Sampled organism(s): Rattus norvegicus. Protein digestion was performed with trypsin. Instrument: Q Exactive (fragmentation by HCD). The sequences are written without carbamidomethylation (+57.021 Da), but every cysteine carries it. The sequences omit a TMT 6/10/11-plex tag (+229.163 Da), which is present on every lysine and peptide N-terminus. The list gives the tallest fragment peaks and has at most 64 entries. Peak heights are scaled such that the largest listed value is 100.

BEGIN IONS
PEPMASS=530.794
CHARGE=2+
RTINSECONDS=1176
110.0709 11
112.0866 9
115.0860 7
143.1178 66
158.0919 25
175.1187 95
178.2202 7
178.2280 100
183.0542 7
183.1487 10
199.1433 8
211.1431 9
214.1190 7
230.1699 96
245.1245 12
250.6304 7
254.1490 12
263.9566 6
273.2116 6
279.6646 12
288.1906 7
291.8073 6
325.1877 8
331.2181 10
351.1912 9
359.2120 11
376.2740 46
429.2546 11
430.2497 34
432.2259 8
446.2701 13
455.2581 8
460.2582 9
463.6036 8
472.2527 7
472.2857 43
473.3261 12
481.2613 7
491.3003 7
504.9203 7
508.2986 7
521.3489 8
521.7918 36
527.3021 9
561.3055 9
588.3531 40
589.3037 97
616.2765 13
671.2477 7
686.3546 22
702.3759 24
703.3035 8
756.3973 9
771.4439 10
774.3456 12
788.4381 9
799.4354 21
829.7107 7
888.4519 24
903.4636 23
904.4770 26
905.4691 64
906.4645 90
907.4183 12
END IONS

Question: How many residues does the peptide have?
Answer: 7 residues.

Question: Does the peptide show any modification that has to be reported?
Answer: No, nothing to report.

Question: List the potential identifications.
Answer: ETEPISR (98%)

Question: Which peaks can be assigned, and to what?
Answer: 175.1187 y1 +R, 472.2857 y4 +PIS, 702.3759 y6 +TE, 359.2120 b1 +E, 460.2582 b2 +T, 589.3037 b3 +E, 686.3546 b4 +P, 799.4354 b5 +I, 158.0919 y1-NH3, 245.1245 y2-NH3, 455.2581 y4-NH3, 331.2181 a1, 561.3055 a3, 771.4439 a5, 521.7918 p-H2O^2, 112.0866 imm(R-NH3), 230.1699 tag ion

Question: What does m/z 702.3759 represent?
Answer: It is y6 at m/z 702.3759: the last 6 residues (TEPISR), charge 1+.

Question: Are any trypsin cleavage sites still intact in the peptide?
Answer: None were missed.